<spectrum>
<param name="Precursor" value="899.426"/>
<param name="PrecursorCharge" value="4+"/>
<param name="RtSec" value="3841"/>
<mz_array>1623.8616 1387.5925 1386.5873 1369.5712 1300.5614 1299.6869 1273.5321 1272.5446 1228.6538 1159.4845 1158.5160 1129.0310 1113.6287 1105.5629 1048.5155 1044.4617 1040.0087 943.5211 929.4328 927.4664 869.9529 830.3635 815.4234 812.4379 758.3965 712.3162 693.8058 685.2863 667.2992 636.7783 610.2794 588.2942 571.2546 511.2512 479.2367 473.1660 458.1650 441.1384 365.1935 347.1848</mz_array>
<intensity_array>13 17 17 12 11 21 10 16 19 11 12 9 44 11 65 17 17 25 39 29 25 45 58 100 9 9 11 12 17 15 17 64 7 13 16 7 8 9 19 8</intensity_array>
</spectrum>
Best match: NIHNMGYVDNNNINQDDPNLADGLKGGLPGMQR
Reliability: 99%
Modified residues: none; Chemical formula: C149H236N48O52S2; Theoretical neutral mass: 3593.6740 Da; Matched intensity: 91%; Bond coverage: 21 of 32; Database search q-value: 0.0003
Labelled peaks: 347.1848 (b3-H2O) | 365.1935 (b3) | 458.1650 (DNNN internal) | 473.1660 (NQDD internal) | 479.2367 (b4) | 511.2512 (PNLAD internal) | 588.2942 (y5) | 610.2794 (b5) | 636.7783 (b11(2+)) | 667.2992 (b6) | 685.2863 (b12-NH3(2+)) | 693.8058 (b12(2+)) | 758.3965 (y7) | 812.4379 (y16(2+)) | 815.4234 (y8) | 830.3635 (b7) | 869.9529 (y17(2+)) | 927.4664 (y18(2+)) | 929.4328 (b8) | 943.5211 (y9) | 1040.0087 (y20-NH3(2+)) | 1044.4617 (b9) | 1048.5155 (y20(2+)) | 1113.6287 (y11) | 1158.5160 (b10) | 1228.6538 (y12) | 1272.5446 (b11) | 1299.6869 (y13) | 1369.5712 (b12-NH3) | 1386.5873 (b12) | 1387.5925 (b12 13C) | 1623.8616 (y16)

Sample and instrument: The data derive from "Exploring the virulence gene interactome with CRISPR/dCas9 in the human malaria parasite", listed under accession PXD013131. Source organism: Plasmodium falciparum 3D7. Sample details: strain: 3D7. Proteolysis was carried out with trypsin. Setup: Q Exactive HF-X, HCD.